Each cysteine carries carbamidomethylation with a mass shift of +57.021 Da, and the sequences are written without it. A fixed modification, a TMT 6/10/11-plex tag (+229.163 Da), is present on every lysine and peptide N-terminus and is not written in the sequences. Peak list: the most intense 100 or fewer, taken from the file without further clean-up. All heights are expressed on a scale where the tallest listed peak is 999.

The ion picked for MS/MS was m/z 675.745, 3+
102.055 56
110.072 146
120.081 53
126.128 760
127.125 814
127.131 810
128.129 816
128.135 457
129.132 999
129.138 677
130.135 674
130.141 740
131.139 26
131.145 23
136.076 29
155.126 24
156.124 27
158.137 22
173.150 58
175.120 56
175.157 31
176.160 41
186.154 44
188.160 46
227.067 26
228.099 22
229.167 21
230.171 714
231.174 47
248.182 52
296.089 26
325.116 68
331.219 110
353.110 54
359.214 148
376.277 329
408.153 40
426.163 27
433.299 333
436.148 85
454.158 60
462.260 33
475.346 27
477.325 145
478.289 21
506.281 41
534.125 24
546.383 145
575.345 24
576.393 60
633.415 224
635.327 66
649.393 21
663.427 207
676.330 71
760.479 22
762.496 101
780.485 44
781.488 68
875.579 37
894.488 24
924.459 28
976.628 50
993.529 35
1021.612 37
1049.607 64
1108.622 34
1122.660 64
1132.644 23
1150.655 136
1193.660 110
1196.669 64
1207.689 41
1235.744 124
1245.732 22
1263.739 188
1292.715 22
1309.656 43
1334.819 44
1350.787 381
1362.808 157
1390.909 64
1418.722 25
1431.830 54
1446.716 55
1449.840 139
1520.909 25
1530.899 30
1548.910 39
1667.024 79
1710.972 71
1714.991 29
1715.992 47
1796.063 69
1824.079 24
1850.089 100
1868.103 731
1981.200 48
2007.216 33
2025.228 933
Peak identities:
| m/z | ion |
|---|---|
| 376.28 | y1 |
| 477.33 | y2 |
| 576.39 | y3 |
| 663.43 | y4 |
| 762.50 | y5 |
| 875.58 | y6 |
| 976.63 | y7 |
| 1390.91 | y9 |
| 760.48 | y10++ |
| 1667.02 | y11 |
| 359.21 | b1 |
| 506.28 | b2 |
| 635.33 | b3 |
| 1049.61 | b5 |
| 1150.66 | b6 |
| 1263.74 | b7 |
| 1362.81 | b8 |
| 1449.84 | b9 |
| 1548.91 | b10 |
| 1132.64 | b6-H2O |
| 1245.73 | b7-H2O |
| 1431.83 | b9-H2O |
| 1530.90 | b10-H2O |
| 331.22 | a1 |
| 478.29 | a2 |
| 1021.61 | a5 |
| 1122.66 | a6 |
| 1235.74 | a7 |
| 1334.82 | a8 |
| 1520.91 | a10 |
| 2025.23 | p |
| 102.06 | immonium E |
| 120.08 | immonium F |
| 230.17 | tag ion |
| 126.13 | reporter |
| 127.13 | reporter |
| 127.13 | reporter |
| 128.13 | reporter |
| 128.14 | reporter |
| 129.13 | reporter |
| 129.14 | reporter |
| 130.14 | reporter |
| 130.14 | reporter |
| 131.14 | reporter |
| 131.15 | reporter |
| 231.17 | tag ion iso1 |
Candidate: EFEGKTLVSVTK
Reliability: 99%
Chemical formula: C84[13C]12H160N17[15N]3O26
Intensity explained: 74%
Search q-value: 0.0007
Order taken from the database: G4-K5

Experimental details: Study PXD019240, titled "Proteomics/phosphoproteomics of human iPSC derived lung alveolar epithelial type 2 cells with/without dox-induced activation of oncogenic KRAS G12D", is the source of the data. Sample origin: Homo sapiens. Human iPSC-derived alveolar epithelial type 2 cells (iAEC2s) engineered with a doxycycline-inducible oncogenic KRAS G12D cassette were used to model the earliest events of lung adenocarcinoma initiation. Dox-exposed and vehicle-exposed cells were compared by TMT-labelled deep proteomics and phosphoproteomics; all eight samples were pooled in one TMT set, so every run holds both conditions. Sample details: strain: iPSC line with NKX2-1 GFP and SFTPC tdTomato reporters; material: iPSC-derived alveolar epithelial type 2 cells; genotype: doxycycline-inducible KRAS G12D in AAVS1; extract: whole proteome; tmt mix: doxycycline vs vehicle. Peptides were produced with trypsin as the protease. These spectra were measured on Q Exactive HF-X. Charge deconvolution was applied to those fragments whose charge was readable.